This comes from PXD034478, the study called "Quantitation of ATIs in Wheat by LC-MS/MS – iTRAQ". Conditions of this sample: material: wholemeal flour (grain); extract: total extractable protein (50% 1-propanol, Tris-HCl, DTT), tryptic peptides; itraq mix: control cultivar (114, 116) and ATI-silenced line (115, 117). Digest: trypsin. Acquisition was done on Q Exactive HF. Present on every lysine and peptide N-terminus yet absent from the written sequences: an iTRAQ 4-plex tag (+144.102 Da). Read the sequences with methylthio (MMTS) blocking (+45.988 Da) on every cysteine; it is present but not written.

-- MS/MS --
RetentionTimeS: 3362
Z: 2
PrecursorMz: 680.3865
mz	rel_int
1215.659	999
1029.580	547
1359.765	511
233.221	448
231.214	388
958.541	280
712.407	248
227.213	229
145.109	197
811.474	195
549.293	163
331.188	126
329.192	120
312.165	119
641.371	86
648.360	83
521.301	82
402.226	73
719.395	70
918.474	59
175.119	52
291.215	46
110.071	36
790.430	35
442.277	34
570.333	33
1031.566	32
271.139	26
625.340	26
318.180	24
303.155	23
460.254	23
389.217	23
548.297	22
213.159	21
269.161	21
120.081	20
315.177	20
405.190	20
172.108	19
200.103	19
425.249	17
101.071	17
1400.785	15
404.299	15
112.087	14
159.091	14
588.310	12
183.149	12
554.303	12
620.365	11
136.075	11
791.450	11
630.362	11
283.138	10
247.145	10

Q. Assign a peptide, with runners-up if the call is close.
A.
1. WAFVAAQLPGR (99%)

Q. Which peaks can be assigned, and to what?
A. 175.12 y1+, 329.19 y3+, 442.28 y4+, 570.33 y5+, 641.37 y6+, 712.41 y7+, 811.47 y8+, 958.54 y9+, 1029.58 y10+, 331.19 b1+, 402.23 b2+, 549.29 b3+, 648.36 b4+, 719.40 b5+, 790.43 b6+, 1031.57 b8+, 312.17 y3-NH3+, 425.25 y4-NH3+, 521.30 a3+, 620.37 a4+, 1359.77 precursor+, 172.11 int. AQ-CO, 200.10 int. AQ, 247.15 int. FV, 271.14 int. AAQ, 318.18 int. AFV, 389.22 int. AFVA, 101.07 immonium Q, 112.09 immonium R-NH3, 120.08 immonium F, 159.09 immonium W, 145.11 intact tag

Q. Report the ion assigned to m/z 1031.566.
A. For m/z 1031.566, the assignment is b8+: the first 8 residues (WAFVAAQL), charge 1+.

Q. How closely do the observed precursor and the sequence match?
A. Theory gives m/z 680.3863; the error is then +0.3 ppm.